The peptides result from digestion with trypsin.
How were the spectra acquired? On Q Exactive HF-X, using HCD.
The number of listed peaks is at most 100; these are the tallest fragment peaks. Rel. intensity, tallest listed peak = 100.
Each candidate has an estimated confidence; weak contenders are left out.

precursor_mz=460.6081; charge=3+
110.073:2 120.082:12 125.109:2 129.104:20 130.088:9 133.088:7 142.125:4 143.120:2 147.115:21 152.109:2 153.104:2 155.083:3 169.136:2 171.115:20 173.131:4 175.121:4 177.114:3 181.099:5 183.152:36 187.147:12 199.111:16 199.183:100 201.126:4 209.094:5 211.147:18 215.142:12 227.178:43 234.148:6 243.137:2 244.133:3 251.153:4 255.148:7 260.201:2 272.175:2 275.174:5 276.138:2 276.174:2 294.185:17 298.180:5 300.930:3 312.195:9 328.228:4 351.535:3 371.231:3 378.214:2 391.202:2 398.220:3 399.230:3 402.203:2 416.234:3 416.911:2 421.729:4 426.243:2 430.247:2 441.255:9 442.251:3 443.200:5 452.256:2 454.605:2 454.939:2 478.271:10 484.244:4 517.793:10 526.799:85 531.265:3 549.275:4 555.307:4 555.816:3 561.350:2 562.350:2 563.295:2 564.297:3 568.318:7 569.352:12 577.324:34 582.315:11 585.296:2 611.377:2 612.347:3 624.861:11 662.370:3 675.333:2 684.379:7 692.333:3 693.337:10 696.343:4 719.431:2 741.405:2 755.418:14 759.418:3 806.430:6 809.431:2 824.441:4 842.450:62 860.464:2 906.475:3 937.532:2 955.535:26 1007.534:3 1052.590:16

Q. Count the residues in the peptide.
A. The peptide has 12 residues.

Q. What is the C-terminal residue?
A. K, that is, lysine.

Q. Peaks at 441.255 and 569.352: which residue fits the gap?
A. A residue mass of 128.095, that of lysine (K), matches the observed gap of 128.097.

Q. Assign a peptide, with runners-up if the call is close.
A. ILTPLSADKFFK
Assignment confidence: 0.99

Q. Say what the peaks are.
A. 120.082 is imm(F); 129.104 is y1-H2O; 130.088 is y1-NH3; 147.115 is y1; 171.115 is internal TP-CO; 173.131 is internal LS-CO; 181.099 is internal TP-H2O; 183.152 is internal PL-CO; 187.147 is internal LT-CO; 199.111 is internal TP; 199.183 is a2; 201.126 is internal LS; 211.147 is internal PL; 215.142 is internal LT; 227.178 is b2; 244.133 is internal DK; 276.174 is y2-H2O; 294.185 is y2; 298.180 is internal PLS; 312.195 is internal LTP; 328.228 is b3; 351.535 is y9^3; 378.214 is y6^2; 391.202 is internal DKF; 399.230 is internal TPLS; 402.203 is internal SADK; 421.729 is y7^2; 441.255 is y3; 454.605 is p-H2O^3; 454.939 is p-H2O^3 M+1; 478.271 is y8^2; 484.244 is internal PLSAD; 517.793 is y9-H2O^2; 526.799 is y9^2; 568.318 is y10-H2O^2; 569.352 is y4; 577.324 is y10^2; 612.347 is internal PLSADK; 624.861 is y11-H2O^2; 684.379 is y5; 755.418 is y6; 824.441 is y7-H2O; 842.450 is y7; 937.532 is y8-H2O; 955.535 is y8; 1052.590 is y9